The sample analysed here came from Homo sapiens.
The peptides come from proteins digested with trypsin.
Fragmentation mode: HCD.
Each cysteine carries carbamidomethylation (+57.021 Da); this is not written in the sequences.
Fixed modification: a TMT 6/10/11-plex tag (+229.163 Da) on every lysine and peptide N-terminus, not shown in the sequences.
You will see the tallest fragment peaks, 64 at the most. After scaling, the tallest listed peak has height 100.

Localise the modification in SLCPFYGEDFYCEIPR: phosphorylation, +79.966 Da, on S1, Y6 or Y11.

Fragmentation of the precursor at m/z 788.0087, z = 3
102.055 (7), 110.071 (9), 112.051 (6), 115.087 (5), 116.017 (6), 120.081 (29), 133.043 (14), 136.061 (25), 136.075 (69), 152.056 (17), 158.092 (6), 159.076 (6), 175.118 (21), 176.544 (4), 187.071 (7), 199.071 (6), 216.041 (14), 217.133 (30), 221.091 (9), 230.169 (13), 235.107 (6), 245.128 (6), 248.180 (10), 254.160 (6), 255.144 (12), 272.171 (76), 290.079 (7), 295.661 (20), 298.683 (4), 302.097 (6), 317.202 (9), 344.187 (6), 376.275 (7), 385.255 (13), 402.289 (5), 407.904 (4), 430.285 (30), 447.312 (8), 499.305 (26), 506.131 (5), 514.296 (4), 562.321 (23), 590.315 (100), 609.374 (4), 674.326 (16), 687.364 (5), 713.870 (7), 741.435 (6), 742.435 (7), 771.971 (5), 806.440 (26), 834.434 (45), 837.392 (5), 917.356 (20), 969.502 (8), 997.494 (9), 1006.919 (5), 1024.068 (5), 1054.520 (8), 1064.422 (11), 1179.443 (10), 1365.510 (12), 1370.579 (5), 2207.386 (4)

The answer is Y11, corresponding to SLCPFYGEDFY[Phospho]CEIPR. A modification at Y11 accounts for y6 at 917.356, y7 at 1064.422 and y10 at 1365.510, whereas one at Y6 does not. Ion evidence (b2 at 430.285, b3 at 590.315 and b5 at 834.434) fits Y11, not S1.

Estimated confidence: confident, 99%
Explained peaks: b3 590.315, y2 272.171, immonium Y 136.075, b5 834.434, b2 430.285, internal PF-CO 217.133, immonium F 120.081, a5 806.440, a3 562.321, y1 175.118, y6 917.356, y5 674.326, immonium C(cam) 133.043, immonium Y(ph) 216.041, y3 385.255, tag ion 230.169, y10 1365.510, y2-NH3 255.144, y7 1064.422, y8 1179.443, b1 317.202, b6 997.494, internal YG 221.091, b7 1054.520, a6 969.502, immonium E 102.055, internal GE 187.071, internal CE 290.079, internal GE-CO 159.076, y2-H2O 254.160, internal PF 245.128, internal GED 302.097, y1-NH3 158.092, a2 402.289, b4 687.364, internal DFY[Phospho] 506.131, y4 514.296